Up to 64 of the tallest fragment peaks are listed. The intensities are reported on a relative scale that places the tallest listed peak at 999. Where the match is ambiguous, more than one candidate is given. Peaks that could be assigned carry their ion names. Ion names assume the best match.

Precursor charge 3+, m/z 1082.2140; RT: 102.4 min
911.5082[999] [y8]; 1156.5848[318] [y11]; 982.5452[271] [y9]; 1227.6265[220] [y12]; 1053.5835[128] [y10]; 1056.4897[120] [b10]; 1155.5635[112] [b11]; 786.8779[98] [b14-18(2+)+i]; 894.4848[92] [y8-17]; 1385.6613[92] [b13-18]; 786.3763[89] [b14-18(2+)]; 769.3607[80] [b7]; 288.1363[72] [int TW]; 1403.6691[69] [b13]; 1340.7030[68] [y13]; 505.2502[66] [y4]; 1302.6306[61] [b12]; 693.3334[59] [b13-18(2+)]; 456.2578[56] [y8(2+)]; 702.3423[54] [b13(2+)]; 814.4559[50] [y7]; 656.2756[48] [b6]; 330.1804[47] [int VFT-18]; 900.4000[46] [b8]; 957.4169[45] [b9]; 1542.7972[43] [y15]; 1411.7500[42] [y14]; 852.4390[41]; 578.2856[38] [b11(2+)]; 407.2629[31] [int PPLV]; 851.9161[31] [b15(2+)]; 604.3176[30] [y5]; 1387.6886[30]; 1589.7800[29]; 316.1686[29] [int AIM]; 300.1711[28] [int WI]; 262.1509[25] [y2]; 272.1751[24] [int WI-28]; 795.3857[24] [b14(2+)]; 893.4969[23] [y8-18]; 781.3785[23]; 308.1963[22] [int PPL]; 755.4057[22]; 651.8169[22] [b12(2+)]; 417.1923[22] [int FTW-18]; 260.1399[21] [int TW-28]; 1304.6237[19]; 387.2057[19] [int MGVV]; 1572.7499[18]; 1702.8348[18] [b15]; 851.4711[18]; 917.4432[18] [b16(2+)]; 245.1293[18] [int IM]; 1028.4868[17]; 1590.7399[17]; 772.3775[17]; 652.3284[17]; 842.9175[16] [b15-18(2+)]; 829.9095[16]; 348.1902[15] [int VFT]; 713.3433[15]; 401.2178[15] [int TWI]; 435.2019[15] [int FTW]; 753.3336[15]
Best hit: FGENHAIMGVVFTWIMALACAAPPLVGWSR
P(correct): 0.99
Other possibilities: -
Modified residues: none
Formula: C151H226N38O36S3
Monoisotopic mass: 3243.6184 Da
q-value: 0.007
From protein: Rhodopsin (Rho, P15409)
Species: Mus musculus
Measured neutral mass: 3243.620 Da
Order not fixed by the main ion series: F1-A6, P24-L25, G27-W28, S29-R30

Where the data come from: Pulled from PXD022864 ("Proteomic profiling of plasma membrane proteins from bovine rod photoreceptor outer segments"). Organisms in this study: Bos taurus and Mus musculus. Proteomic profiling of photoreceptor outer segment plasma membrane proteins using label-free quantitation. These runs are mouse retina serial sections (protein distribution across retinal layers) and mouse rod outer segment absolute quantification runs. The sample: material: retina serial section; section number: 3. The protease used was trypsin. These are HCD spectra acquired on Q Exactive HF.